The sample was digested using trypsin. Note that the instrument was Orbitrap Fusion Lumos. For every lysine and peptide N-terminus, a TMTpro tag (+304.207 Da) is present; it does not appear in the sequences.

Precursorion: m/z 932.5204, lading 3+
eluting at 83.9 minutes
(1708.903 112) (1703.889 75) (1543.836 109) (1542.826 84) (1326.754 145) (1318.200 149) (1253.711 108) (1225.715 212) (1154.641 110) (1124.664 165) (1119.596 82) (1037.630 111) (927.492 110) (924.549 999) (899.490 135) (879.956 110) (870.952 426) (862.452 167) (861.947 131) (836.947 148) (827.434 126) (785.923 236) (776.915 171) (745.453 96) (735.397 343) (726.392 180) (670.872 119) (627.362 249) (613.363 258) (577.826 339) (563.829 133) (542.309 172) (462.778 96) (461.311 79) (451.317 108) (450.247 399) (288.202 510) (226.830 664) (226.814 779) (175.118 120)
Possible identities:
1. RPPEDAIAVSETTSLPTLPLDLR (99%)
Formula: C117[13C]7H208N30[15N]2O40
Error: -0.3 ppm
Intensity explained: 71%
Bonds covered: 15 of 22
Neutral mass: 2794.539 Da
Peak annotations:
(1708.903 112)(none) (1703.889 75)(none) (1543.836 109)(y14+i) (1542.826 84)(y14) (1326.754 145)(y12) (1318.200 149)(none) (1253.711 108)(b9) (1225.715 212)(y11) (1154.641 110)(b8) (1124.664 165)(y10) (1119.596 82)(y21²⁺) (1037.630 111)(y9) (927.492 110)(b15-H2O²⁺) (924.549 999)(y8) (899.490 135)(b5) (879.956 110)(b14²⁺) (870.952 426)(b14-H2O²⁺) (862.452 167)(none) (861.947 131)(none) (836.947 148)(none) (827.434 126)(b13-H2O²⁺) (785.923 236)(b12²⁺) (776.915 171)(b12-H2O²⁺) (745.453 96)(none) (735.397 343)(b11²⁺) (726.392 180)(b11-H2O²⁺) (670.872 119)(b10²⁺) (627.362 249)(b9²⁺) (613.363 258)(y5) (577.826 339)(b8²⁺) (563.829 133)(none) (542.309 172)(b7²⁺) (462.778 96)(y8²⁺) (461.311 79)(b1) (451.317 108)(none) (450.247 399)(b5²⁺) (288.202 510)(y2) (226.830 664)(none) (226.814 779)(none) (175.118 120)(y1)